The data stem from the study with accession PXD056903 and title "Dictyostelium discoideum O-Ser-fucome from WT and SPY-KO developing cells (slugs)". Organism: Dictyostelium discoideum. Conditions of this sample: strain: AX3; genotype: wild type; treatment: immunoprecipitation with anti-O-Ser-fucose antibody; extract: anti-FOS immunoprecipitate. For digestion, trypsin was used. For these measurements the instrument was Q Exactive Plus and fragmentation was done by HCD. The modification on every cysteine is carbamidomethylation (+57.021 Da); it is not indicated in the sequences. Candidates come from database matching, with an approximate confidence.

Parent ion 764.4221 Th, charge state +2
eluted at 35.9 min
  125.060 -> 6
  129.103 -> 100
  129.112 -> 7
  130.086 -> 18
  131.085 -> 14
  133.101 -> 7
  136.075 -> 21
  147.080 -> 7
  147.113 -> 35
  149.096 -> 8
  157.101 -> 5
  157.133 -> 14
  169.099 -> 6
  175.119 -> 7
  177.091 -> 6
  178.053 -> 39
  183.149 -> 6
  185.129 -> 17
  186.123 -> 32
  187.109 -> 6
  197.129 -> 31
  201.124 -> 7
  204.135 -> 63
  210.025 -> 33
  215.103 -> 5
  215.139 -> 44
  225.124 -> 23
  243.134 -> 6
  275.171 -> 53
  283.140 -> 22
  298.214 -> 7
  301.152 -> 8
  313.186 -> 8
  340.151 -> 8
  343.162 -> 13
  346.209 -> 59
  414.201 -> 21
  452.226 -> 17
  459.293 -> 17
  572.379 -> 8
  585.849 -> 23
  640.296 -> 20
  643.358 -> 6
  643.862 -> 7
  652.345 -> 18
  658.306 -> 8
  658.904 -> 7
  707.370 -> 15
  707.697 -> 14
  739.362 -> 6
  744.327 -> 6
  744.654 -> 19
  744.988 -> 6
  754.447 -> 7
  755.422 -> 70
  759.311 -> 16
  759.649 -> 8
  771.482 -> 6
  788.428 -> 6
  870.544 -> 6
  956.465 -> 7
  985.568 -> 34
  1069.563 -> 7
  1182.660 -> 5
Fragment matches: [(147.113, "y1"), (204.135, "y2"), (275.171, "y3"), (346.209, "y4"), (459.293, "y5"), (572.379, "y6"), (771.482, "y8"), (870.544, "y9"), (985.568, "y10"), (585.849, "y12^2"), (643.358, "y13^2"), (243.134, "b2"), (658.306, "b6"), (956.465, "b9"), (1069.563, "b10"), (129.103, "y1-H2O"), (130.086, "y1-NH3"), (186.123, "y2-H2O"), (187.109, "y2-NH3"), (754.447, "y8-NH3"), (225.124, "b2-H2O"), (340.151, "b3-H2O"), (640.296, "b6-H2O"), (739.362, "b7-H2O"), (215.139, "a2"), (755.422, "p-H2O^2"), (157.133, "internal AL-CO"), (185.129, "internal AL"), (215.103, "internal DV"), (298.214, "internal ALI"), (301.152, "internal DGK"), (313.186, "internal QAL"), (343.162, "internal DVQ"), (414.201, "internal DVQA"), (643.862, "y13^2 M+1")]
ID: ELDGKDVQALIAAGK (confident, 99%)
Modifications: none; Molecular formula: C66H114N18O23; Protein match: Large ribosomal subunit protein P2 (rplp2, P22683); Residues: 43-57; Order not fixed by the main ion series: E1-L2, G4-K5, Q8-A9